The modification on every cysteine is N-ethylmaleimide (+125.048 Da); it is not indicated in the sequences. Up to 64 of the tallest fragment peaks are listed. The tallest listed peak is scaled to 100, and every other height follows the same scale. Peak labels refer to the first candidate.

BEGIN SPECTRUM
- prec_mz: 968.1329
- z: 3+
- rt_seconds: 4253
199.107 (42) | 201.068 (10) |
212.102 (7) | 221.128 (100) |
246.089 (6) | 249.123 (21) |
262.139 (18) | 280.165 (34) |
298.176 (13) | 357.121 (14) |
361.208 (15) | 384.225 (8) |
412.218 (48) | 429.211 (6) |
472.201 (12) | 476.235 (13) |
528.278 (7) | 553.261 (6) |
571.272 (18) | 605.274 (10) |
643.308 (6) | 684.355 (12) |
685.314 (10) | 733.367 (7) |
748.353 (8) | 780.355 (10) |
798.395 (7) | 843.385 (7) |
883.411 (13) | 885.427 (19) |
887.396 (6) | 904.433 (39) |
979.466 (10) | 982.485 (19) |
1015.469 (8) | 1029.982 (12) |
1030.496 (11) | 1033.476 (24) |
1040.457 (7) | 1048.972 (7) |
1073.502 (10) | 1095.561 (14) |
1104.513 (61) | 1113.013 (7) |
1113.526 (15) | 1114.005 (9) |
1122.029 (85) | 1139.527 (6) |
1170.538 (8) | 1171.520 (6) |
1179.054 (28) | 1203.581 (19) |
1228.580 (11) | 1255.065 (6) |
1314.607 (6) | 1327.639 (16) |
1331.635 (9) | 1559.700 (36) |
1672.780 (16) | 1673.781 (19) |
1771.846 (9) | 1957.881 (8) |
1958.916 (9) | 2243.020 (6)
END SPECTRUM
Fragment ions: 199.107 -> int(PT) | 212.102 -> int(NP) | 221.128 -> a2 | 249.123 -> b2 | 262.139 -> y2 | 280.165 -> int(PTV-H2O) | 298.176 -> int(PTV) | 357.121 -> int(CQ) | 361.208 -> y3 | 412.218 -> int(PTVN) | 429.211 -> b4-H2O | 472.201 -> int(PSTGE) | 476.235 -> y4 | 528.278 -> b5-H2O | 571.272 -> int(PSTGEV) | 605.274 -> y5 | 643.308 -> b6-NH3 | 733.367 -> y6 | 780.355 -> y13(2+) | 885.427 -> y24(3+) | 887.396 -> y8-NH3 | 904.433 -> y8 | 979.466 -> y17(2+) | 1015.469 -> y9-H2O | 1029.982 -> y18(2+) | 1033.476 -> y9 | 1073.502 -> y19(2+) | 1104.513 -> y10 | 1113.013 -> y20-H2O(2+) | 1113.526 -> b11-H2O | 1122.029 -> y20(2+) | 1170.538 -> y21-NH3(2+) | 1179.054 -> y21(2+) | 1203.581 -> y11 | 1228.580 -> y22(2+) | 1314.607 -> y12-NH3 | 1327.639 -> y24(2+) | 1331.635 -> y12 | 1559.700 -> y13 | 1672.780 -> y14 | 1673.781 -> y14+i | 1771.846 -> y15 | 1957.881 -> y17 | 2243.020 -> y20
Best match: TFPTVNPSTGEVICQVAEGNKEDVDK (99%)
PTMs: only the fixed ones; Chemical formula: C124H196N32O46S; Calculated mass: 2901.3702 Da; Mass error: +2.3 ppm; Cleavages seen: 20 of 25; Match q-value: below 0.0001; Protein's organism: Rattus norvegicus; Neutral mass: 2901.377 Da

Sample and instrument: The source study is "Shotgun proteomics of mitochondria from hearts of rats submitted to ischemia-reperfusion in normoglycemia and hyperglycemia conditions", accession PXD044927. The biological material was derived from Rattus norvegicus. Experimental condition: material: cardiac mitochondria; treatment: ex vivo ischemia-reperfusion; medium: hyperglycemic Krebs-Henseleit buffer. The digestion used trypsin. MS/MS acquired on Q Exactive HF.